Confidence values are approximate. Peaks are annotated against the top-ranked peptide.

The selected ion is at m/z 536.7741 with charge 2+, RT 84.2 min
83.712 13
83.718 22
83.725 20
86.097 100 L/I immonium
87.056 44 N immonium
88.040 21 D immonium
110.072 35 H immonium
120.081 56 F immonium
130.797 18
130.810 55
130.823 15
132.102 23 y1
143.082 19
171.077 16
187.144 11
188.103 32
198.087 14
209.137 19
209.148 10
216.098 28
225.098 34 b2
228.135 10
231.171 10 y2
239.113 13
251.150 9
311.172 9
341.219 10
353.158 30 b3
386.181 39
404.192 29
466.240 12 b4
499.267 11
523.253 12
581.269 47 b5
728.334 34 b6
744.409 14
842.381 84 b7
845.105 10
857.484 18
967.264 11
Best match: SHQLDFNVL
Conf.: 99%
Modified residues: none; Theoretical neutral mass: 1071.5349 Da; Precursor error: -1.2 ppm; Backbone bonds with an ion: 7 of 8; Taxon: Homo sapiens

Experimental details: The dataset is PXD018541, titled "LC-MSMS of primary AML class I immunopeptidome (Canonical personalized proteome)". The sample under study is from Homo sapiens. The study sought tumor-specific antigens for an anti-leukemia vaccine by deep profiling of MHC class I-presented peptides from primary acute myeloid leukemia samples of 19 patients. Immunopeptidomes were searched against personalized canonical proteomes derived from each patient's RNA sequencing. One patient sample was expanded as a xenograft tumor in immunodeficient mice. Sample details: material: leukemic blasts; clinical group: acute myeloid leukemia; extract: MHC class I peptides. No protease digestion was performed before the peptides were measured. MS/MS acquired on Q Exactive HF.